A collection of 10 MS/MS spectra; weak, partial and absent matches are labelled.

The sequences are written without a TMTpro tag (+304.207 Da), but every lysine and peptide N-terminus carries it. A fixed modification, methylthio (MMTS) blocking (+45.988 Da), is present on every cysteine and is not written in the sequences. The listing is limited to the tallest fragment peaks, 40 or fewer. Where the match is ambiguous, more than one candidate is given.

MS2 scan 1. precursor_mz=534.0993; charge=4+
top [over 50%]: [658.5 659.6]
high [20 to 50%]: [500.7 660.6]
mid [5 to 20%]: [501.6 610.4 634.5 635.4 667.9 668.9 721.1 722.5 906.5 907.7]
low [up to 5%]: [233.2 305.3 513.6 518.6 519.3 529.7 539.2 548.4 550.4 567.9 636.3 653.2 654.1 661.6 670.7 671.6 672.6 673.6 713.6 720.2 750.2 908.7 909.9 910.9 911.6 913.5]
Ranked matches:
* TLDKKPSK [0.80]
Fragment assignments:
500.7: b5(3+) or y5(3+)
519.3: b2
634.5: b3
750.2: b5(2+)

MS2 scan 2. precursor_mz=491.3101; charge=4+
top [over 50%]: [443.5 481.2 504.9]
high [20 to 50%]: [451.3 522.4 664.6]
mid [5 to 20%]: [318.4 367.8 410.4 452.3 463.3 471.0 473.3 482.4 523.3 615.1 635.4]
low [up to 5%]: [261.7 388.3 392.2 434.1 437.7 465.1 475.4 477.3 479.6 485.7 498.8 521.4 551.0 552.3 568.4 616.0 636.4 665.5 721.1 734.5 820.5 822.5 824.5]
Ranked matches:
* TDKFQVLAK [0.99]
Explained intensity: 38% | Order not fixed by the main ion series: T1-K3
Fragment assignments:
318.4: y3(2+)
367.8: y4(2+)
451.3: y1
452.3: y1 iso1
477.3: b3(2+)
522.4: y2
523.3: y2 iso1
551.0: b4(2+)
615.1: b5(2+)
635.4: y3
636.4: y3 iso1
664.6: b6(2+)
721.1: b7(2+)

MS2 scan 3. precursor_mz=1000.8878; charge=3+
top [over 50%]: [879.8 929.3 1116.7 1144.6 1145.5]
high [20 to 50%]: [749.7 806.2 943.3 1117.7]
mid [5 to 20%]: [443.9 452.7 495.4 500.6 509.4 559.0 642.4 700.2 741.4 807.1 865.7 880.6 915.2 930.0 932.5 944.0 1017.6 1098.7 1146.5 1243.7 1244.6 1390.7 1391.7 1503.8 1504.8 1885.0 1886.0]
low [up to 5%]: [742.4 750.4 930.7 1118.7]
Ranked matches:
* LFTHTIVPGQVLFVPDANSPSSTLR [0.90]
Explained intensity: 86% | Order not fixed by the main ion series: L1-T5, P8-Q10, P15-D16, A17-R25
Fragment assignments:
443.9: b5-H2O(2+)
452.7: b5(2+)
509.4: b6(2+)
559.0: b7(2+)
642.4: y6-H2O
700.2: b10(2+)
749.7: b11(2+)
806.2: b12(2+)
879.8: b13(2+)
929.3: b14(2+)
932.5: y9
943.3: y18(2+)
1017.6: b6
1098.7: b7-H2O
1116.7: b7
1117.7: b7 iso1
1144.6: y11
1145.5: y11 iso1
1243.7: y12
1244.6: y12 iso1
1390.7: y13
1391.7: y13 iso1
1503.8: y14
1504.8: y14 iso1
1885.0: y18
1886.0: y18 iso1

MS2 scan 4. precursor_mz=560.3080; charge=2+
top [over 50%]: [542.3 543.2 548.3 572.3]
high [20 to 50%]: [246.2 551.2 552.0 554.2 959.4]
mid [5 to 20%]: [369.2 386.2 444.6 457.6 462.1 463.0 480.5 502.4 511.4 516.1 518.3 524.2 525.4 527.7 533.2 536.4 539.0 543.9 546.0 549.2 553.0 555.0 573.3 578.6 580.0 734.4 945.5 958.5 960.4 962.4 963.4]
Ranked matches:
* QDVSPNR [0.80]
Fragment assignments:
369.2: y3-NH3
386.2: y3
548.3: b2
549.2: b2 iso1
551.2: precursor-H2O(2+)
572.3: y5
573.3: y5 iso1
734.4: b4
945.5: b6

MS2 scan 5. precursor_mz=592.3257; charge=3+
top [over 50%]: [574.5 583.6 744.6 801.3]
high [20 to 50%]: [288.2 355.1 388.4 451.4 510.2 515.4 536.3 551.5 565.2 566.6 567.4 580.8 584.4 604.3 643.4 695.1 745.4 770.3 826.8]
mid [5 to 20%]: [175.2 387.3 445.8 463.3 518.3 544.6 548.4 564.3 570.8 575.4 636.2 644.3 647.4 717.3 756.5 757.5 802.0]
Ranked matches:
* NVEQDELQQVIR [0.90]
Explained intensity: 43% | Order not fixed by the main ion series: N1-V2, Q4-E6
Fragment assignments:
175.2: y1
288.2: y2
387.3: y3
510.2: b6(2+)
515.4: y4
518.3: b2
565.2: y9(2+)
566.6: b7(2+)
643.4: y5
644.3: y5 iso1
647.4: b3
695.1: b9(2+)
744.6: b10(2+)
756.5: y6
801.3: b11(2+)

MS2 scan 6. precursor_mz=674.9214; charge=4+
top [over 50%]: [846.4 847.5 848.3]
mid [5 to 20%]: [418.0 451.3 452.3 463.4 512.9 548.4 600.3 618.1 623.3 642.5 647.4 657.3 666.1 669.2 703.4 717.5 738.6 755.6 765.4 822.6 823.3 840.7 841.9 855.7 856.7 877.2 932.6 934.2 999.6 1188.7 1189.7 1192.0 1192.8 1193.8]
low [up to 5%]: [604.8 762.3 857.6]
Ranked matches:
* VLTVINQTQKENLRK [0.90]
Explained intensity: 14% | Order not fixed by the main ion series: L2-V4, Q7-E11, N12-R14
Fragment assignments:
418.0: y4(2+)
451.3: y1
600.3: b3-H2O
642.5: b9-H2O(2+)
703.4: y3-NH3
717.5: b4
765.4: y14(3+)
877.2: y9(2+)
934.2: y10(2+)

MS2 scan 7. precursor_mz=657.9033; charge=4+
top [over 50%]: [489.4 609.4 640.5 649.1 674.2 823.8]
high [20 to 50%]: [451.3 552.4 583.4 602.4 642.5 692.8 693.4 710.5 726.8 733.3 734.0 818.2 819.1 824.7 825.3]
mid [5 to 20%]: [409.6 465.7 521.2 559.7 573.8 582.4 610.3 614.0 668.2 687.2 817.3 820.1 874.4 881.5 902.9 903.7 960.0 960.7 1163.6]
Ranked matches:
* KGKPAAPGGAGNTGTK [0.99]
Explained intensity: 41% | Order not fixed by the main ion series: K1-K3, P4-A6, P7-A10
Fragment assignments:
451.3: y1
552.4: y2
582.4: y10(2+)
583.4: b10(3+)
602.4: b11(3+)
609.4: y3
610.3: y3 iso1
614.0: b3(2+)
640.5: b12(3+)
674.2: b13(3+)
710.5: y4
726.8: b15(3+)
881.5: y6
960.0: b12(2+)
1163.6: y10

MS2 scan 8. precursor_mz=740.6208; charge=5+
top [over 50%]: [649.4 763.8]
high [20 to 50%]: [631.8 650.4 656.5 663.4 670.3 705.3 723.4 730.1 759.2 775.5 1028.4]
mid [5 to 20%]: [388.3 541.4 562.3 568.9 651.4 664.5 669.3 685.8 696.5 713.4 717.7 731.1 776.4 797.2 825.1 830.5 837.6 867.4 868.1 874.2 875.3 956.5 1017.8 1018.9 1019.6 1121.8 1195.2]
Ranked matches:
* NKPTSLWNPTYGSWFTEKPTK [0.90]
Explained intensity: 36% | Order not fixed by the main ion series: N1-S5, L6-N8, P9-Y11, G12-S13, T16-E17, P19-K21
Fragment assignments:
541.4: y4(2+)
568.9: b5(2+)
649.4: y3
650.4: y3 iso1
656.5: y6(2+)
717.7: y13(3+)
730.1: y7(2+)
775.5: b8(2+)
956.5: b11(2+)
1028.4: b13(2+)

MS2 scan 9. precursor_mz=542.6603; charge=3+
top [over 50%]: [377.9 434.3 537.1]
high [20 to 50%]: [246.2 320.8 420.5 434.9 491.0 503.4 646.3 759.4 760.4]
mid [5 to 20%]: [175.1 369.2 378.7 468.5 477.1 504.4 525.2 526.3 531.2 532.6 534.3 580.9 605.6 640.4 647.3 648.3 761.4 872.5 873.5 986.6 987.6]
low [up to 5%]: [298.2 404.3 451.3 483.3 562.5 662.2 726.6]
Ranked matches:
* VVHNILTQLER [0.99]
Explained intensity: 61% | Order not fixed by the main ion series: T7-Q8
Fragment assignments:
175.1: y1
320.8: b3(2+)
377.9: b4(2+)
404.3: b1
434.3: b5(2+)
491.0: b6(2+)
503.4: b2
504.4: b2 iso1
532.6: b7-H2O(2+)
562.5: y9(2+)
605.6: b8(2+)
640.4: b3
646.3: y5
662.2: b9(2+)
726.6: b10(2+)
759.4: y6
760.4: y6 iso1
872.5: y7
986.6: y8
987.6: y8 iso1

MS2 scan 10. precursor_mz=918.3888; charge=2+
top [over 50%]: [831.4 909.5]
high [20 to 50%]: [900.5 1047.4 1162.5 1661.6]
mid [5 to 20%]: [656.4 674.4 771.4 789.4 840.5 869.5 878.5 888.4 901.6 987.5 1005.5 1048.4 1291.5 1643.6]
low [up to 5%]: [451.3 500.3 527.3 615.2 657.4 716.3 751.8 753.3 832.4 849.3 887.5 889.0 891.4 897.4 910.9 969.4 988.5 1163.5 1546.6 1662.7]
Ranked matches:
* CMMDTDDEVRDR [0.99]
Explained intensity: 75% | Order not fixed by the main ion series: C1-M3, T5-D6, V9-R10
Fragment assignments:
527.3: y4-H2O
656.4: y5-H2O
674.4: y5
716.3: b3
771.4: y6-H2O
789.4: y6
831.4: b4
832.4: b4 iso1
909.5: precursor-H2O(2+)
987.5: y8-H2O
1005.5: y8
1047.4: b6
1048.4: b6 iso1
1162.5: b7
1163.5: b7 iso1
1291.5: b8
1546.6: b10
1643.6: b11-H2O
1661.6: b11
1662.7: b11 iso1

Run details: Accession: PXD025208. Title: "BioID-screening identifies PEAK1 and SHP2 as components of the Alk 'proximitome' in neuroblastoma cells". Sample origin: Homo sapiens. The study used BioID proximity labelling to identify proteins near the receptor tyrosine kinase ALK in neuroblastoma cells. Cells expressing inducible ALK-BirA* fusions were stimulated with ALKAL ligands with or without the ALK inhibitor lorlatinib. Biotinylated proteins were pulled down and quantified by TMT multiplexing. Digested with trypsin. Acquired on Orbitrap Fusion Lumos with CID. Fragment tolerance: 0.5 m/z.